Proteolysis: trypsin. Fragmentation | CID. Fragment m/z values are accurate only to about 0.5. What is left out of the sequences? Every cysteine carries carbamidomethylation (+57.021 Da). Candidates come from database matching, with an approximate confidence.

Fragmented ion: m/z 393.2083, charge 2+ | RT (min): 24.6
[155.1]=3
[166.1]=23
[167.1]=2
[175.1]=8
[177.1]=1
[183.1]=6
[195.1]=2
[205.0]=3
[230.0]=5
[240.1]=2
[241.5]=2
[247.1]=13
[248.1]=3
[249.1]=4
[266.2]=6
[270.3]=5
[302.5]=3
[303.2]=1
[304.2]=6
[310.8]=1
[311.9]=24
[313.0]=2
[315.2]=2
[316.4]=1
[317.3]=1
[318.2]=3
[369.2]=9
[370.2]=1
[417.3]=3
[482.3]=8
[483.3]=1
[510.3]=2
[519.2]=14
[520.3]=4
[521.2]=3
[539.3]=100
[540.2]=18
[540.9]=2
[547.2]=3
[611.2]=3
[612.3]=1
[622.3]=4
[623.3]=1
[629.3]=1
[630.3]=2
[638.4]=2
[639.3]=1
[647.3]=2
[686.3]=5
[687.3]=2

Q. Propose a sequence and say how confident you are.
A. {"VM(ox)GIGHR": 0.99}

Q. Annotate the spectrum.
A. 175.1 = y1; 247.1 = b2; 270.3 = y5++; 304.2 = b3; 369.2 = y3; 370.2 = y3 M+1; 417.3 = b4; 482.3 = y4; 483.3 = y4 M+1; 539.3 = y5; 540.2 = y5 M+1; 611.2 = b6; 612.3 = b6 M+1; 686.3 = y6; 687.3 = y6 M+1

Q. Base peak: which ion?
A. m/z 539.3 is assigned as y5, that is, the last 5 residues (GIGHR), charge 1+.

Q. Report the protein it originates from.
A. Citrate synthase (AZI85_04440, A0A150WIM8, Bdellovibrio bacteriovorus), residues 260 to 266 (shared; other genes: 3).

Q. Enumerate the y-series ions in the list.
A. y1, y3, y4, y5 and y6.

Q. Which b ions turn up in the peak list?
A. b2, b3, b4 and b6.